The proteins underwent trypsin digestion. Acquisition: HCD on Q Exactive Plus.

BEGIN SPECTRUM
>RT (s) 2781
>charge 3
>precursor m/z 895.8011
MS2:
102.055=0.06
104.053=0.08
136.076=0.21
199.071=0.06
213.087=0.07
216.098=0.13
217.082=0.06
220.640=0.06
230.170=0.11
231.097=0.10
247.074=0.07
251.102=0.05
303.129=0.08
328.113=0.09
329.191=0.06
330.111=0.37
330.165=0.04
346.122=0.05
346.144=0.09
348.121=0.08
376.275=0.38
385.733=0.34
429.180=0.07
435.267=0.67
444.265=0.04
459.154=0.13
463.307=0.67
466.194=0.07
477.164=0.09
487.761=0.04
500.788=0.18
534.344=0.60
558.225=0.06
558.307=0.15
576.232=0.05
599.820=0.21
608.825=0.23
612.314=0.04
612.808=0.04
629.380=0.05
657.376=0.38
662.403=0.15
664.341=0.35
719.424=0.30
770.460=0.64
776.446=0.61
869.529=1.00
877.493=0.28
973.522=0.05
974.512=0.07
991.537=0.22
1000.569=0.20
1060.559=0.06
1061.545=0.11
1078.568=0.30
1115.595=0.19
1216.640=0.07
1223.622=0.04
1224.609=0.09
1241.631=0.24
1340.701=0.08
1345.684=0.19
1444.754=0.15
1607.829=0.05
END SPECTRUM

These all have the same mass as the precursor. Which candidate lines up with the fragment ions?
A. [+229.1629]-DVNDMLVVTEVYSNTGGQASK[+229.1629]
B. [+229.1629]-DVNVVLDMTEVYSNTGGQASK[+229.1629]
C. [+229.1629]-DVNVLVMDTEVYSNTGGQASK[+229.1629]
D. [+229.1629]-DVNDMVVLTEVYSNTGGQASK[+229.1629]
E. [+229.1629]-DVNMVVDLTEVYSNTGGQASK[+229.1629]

C
b and y ions matched in the spectrum: 18 for A, 20 for B, 22 for C, 18 for D and 18 for E.

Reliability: 99%
Peaks accounted for: 102.06 = immonium E, 104.05 = immonium M, 136.08 = immonium Y, 199.07 = internal DT-H2O, 213.09 = internal TE-H2O, 216.10 = internal NT, 217.08 = internal DT, 230.17 = tag ion, 231.10 = internal TE, 247.07 = internal MD, 251.10 = internal YS, 303.13 = internal SNT, 328.11 = internal DTE-H2O, 330.11 = internal MDT-H2O, 330.17 = internal TEV, 346.12 = internal DTE, 346.14 = internal VMD, 348.12 = internal MDT, 376.28 = y1, 444.27 = b2, 463.31 = y2, 466.19 = internal YSNT, 477.16 = internal MDTE, 487.76 = y8-NH3²⁺, 534.34 = y3, 558.31 = b3, 612.31 = y10-H2O²⁺, 612.81 = y10-NH3²⁺, 629.38 = a4, 657.38 = b4, 662.40 = y4, 719.42 = y5, 770.46 = b5, 776.45 = y6, 869.53 = b6, 877.49 = y7, 973.52 = y8-H2O, 974.51 = y8-NH3, 991.54 = y8, 1000.57 = b7, 1060.56 = y9-H2O, 1061.55 = y9-NH3, 1078.57 = y9, 1115.60 = b8, 1216.64 = b9, 1223.62 = y10-H2O, 1224.61 = y10-NH3, 1241.63 = y10, 1340.70 = y11, 1345.68 = b10, 1444.75 = b11, 1607.83 = b12